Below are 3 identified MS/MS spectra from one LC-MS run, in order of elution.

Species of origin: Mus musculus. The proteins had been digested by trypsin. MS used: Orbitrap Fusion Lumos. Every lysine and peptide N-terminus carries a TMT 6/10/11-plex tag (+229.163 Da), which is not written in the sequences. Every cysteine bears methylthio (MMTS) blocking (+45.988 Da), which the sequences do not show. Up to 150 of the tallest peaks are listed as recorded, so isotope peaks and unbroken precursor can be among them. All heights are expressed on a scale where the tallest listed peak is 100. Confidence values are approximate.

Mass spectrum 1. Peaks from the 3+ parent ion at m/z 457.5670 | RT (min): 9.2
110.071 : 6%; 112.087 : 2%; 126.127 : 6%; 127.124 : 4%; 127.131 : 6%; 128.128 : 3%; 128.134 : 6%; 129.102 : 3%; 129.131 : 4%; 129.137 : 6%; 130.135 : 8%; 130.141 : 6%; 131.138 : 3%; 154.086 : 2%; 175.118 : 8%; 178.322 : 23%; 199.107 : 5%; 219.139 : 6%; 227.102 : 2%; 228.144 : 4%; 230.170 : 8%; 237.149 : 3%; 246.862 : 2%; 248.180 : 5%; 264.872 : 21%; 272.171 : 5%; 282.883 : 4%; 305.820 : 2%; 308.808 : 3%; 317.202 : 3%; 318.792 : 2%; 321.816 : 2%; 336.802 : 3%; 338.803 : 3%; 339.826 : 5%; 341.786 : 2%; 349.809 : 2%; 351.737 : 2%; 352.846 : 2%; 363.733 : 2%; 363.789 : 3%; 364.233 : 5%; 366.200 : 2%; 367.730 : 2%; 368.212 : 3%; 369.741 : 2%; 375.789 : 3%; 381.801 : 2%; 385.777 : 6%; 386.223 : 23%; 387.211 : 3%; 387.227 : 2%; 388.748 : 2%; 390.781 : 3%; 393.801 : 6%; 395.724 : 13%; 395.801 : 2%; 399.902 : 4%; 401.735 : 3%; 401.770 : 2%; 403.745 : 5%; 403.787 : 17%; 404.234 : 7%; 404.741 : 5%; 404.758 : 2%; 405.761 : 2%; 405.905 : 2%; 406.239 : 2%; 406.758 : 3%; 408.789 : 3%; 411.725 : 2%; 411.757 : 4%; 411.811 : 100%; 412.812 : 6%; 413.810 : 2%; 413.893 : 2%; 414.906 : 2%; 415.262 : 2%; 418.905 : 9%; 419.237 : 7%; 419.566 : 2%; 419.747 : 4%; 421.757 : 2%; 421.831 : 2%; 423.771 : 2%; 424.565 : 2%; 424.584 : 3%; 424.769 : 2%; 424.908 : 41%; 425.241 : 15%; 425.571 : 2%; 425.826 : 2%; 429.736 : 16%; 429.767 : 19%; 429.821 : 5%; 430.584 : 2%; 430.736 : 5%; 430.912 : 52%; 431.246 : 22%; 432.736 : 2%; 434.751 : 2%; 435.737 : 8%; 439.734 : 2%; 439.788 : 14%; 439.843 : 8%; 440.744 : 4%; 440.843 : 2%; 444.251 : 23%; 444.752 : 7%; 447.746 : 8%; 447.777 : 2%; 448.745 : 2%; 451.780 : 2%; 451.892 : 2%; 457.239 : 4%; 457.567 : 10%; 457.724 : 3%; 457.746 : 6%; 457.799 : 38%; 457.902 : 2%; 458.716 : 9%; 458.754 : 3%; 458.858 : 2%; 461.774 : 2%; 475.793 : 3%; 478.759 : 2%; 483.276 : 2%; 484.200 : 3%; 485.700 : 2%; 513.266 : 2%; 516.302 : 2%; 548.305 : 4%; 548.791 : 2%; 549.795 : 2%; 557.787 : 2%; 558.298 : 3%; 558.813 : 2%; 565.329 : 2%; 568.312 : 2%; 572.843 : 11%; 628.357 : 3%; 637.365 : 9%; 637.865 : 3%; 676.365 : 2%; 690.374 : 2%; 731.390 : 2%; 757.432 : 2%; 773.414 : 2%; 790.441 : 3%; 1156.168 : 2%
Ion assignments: 175.118 y1 +R, 272.171 y2 +P, 565.329 y4 +HR, 790.441 y6 +PQ, 395.724 y6^2, 444.251 y7^2 +P, 317.202 b1 +S, 484.200 b2 +S[Phospho], 548.305 y4-17, 676.365 y5-17, 773.414 y6-17, 387.211 y6-17^2, 435.737 y7-17^2, 478.759 y8-98^2, 386.223 b2-98, 483.276 b3-98, 424.908 precursor-98^3, 451.892 precursor-17^3, 457.567 precursor^3, 110.071 immonium H, 112.087 immonium R-17, 230.170 intact tag, 126.127 reporter ion, 127.124 reporter ion, 127.131 reporter ion, 128.128 reporter ion, 128.134 reporter ion, 129.131 reporter ion, 129.137 reporter ion, 130.135 reporter ion, 130.141 reporter ion, 131.138 reporter ion, 387.227 b2-98+i, 425.241 precursor-98^3+i, 425.571 precursor-98^3+2i, 444.752 y7^2+i
Rank 1: SS[Phospho]PPQHRPR
Estimated confidence: 95%

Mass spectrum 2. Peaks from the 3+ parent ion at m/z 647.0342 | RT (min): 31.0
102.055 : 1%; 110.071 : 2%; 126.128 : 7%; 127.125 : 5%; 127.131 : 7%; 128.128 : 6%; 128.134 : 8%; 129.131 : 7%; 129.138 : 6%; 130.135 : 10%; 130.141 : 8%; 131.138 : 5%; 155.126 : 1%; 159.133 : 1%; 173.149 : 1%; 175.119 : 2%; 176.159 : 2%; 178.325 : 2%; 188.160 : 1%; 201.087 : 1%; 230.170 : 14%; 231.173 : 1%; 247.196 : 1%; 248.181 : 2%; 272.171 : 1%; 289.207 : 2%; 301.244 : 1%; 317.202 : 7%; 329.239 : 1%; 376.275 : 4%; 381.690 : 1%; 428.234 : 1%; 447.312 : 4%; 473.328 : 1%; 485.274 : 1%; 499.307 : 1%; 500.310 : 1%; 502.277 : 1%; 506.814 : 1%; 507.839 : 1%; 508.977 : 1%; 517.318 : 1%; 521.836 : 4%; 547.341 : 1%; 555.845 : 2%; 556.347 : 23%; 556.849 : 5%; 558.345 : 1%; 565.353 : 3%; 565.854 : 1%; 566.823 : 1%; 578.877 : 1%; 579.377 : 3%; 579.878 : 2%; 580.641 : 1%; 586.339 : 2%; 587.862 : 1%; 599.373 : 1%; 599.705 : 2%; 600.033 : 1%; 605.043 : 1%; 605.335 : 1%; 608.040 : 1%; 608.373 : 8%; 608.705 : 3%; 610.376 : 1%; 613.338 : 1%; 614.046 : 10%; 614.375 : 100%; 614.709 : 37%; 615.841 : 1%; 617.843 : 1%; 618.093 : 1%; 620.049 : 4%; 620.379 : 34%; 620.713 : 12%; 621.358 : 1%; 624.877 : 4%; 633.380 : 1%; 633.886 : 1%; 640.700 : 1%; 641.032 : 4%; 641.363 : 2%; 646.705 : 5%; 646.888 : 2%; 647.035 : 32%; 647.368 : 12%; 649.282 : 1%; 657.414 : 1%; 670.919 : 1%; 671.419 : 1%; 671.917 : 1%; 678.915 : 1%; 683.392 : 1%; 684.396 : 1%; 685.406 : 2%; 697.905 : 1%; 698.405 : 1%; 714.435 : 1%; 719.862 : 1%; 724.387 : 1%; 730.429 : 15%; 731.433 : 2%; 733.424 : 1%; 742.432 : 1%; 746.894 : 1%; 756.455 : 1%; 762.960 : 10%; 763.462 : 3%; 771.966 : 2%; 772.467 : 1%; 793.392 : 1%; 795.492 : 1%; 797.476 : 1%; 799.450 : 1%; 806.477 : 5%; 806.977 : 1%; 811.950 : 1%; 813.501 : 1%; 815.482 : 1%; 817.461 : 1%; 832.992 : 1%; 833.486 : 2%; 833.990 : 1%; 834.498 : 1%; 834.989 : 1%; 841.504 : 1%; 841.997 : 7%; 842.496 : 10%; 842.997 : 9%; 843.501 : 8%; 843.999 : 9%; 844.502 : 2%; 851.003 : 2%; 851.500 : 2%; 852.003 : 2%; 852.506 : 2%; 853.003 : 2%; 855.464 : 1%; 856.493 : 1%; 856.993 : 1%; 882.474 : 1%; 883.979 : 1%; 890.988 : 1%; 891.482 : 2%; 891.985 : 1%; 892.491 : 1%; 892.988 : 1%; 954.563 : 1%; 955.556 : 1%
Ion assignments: 376.275 y1 +K, 447.312 y2 +A, 633.380 y4 +GE, 730.429 y5 +P, 811.950 y11^2, 317.202 b1 +S, 586.339 b4 +PAT, 685.406 b5 +V, 521.836 b6^2 +K, 605.335 b7^2 +S[Phospho], 746.894 b10^2 +PGE, 558.345 y3-18, 799.450 y6-98, 678.915 y9-98^2, 714.435 y10-98^2, 762.960 y11-98^2, 556.347 b7-98^2, 697.905 b10-98^2, 733.424 b11-98^2, 289.207 a1, 657.414 a5, 614.375 precursor-98^3, 641.032 precursor-18^3, 647.035 precursor^3, 201.087 internal EA, 102.055 immonium E, 230.170 intact tag, 126.128 reporter ion, 127.125 reporter ion, 127.131 reporter ion, 128.128 reporter ion, 128.134 reporter ion, 129.131 reporter ion, 129.138 reporter ion, 130.135 reporter ion, 130.141 reporter ion, 131.138 reporter ion, 231.173 intact tag+i, 556.849 b7-98^2+i, 614.709 precursor-98^3+i, 641.363 precursor-18^3+i, 647.368 precursor^3+i, 698.405 b10-98^2+i, 731.433 y5+i, 763.462 y11-98^2+i
Rank 1: SPATVKS[Phospho]PGEAK
Estimated confidence: 99%

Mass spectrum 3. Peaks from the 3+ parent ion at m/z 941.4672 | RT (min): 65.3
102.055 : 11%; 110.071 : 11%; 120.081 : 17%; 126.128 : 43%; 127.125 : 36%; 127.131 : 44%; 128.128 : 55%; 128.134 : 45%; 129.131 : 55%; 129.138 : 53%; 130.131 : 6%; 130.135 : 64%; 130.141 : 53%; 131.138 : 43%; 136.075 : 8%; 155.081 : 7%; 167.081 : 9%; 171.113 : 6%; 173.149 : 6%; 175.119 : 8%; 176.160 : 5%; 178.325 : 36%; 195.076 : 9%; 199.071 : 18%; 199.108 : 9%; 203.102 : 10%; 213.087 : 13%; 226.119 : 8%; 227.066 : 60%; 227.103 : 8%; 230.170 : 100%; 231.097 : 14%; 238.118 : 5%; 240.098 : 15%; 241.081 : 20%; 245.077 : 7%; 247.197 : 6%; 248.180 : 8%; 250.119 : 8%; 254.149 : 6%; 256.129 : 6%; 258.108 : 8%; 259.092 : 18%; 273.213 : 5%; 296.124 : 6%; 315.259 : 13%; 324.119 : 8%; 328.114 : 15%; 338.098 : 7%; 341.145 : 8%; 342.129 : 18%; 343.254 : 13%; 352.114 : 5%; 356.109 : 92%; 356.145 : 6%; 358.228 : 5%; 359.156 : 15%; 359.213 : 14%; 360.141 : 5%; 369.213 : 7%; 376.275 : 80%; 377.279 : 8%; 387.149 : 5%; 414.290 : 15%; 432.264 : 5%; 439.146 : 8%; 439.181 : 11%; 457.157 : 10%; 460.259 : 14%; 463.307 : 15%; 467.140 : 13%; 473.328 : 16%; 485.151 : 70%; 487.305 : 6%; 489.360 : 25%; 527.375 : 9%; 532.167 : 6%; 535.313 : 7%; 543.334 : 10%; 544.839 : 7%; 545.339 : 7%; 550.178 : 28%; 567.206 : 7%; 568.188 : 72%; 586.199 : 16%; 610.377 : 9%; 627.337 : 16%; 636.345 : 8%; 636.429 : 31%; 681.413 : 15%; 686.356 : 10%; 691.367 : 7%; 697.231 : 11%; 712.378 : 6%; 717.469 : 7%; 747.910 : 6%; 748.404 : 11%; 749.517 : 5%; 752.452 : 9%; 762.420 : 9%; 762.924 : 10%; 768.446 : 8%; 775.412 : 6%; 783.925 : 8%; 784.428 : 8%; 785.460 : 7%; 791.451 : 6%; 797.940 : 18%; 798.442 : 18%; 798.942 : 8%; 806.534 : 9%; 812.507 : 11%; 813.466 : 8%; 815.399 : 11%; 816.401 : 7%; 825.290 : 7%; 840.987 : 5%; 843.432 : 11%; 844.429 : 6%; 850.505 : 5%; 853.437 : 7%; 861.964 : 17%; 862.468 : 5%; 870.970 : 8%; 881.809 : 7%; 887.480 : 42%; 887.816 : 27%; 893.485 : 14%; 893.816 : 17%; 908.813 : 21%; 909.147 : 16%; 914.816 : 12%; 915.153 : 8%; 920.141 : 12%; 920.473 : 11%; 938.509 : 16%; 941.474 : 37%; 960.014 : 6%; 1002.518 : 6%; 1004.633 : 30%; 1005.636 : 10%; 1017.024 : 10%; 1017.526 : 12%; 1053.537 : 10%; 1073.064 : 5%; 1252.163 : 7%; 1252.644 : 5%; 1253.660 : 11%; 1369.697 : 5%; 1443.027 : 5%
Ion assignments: 376.275 y1 +K, 463.307 y2 +S, 610.377 y3 +F, 681.413 y4 +A, 768.446 y5 +S, 1002.518 y7 +M[Oxidation]S, 343.254 b1 +L, 414.290 b2 +A, 543.334 b3 +E, 785.460 b5 +LE, 535.313 b7^2 +QR, 853.437 b12^2, 938.509 y7-64, 1053.537 y8-64, 1253.660 b9-98, 627.337 b9-98^2, 691.367 b10-98^2, 747.910 b11-98^2, 861.964 b13-98^2, 315.259 a1, 908.813 precursor-98^3, 920.141 precursor-64^3, 941.474 precursor^3, 102.055 immonium E, 120.081 immonium F, 230.170 intact tag, 126.128 reporter ion, 127.125 reporter ion, 127.131 reporter ion, 128.128 reporter ion, 128.134 reporter ion, 129.131 reporter ion, 129.138 reporter ion, 130.131 reporter ion, 130.135 reporter ion, 130.141 reporter ion, 131.138 reporter ion, 377.279 y1+i, 862.468 b13-98^2+i, 909.147 precursor-98^3+i, 920.473 precursor-64^3+i
Rank 1: LAELEQRS[Phospho]DQLLDM[Oxidation]SSAFSK
Estimated confidence: 85%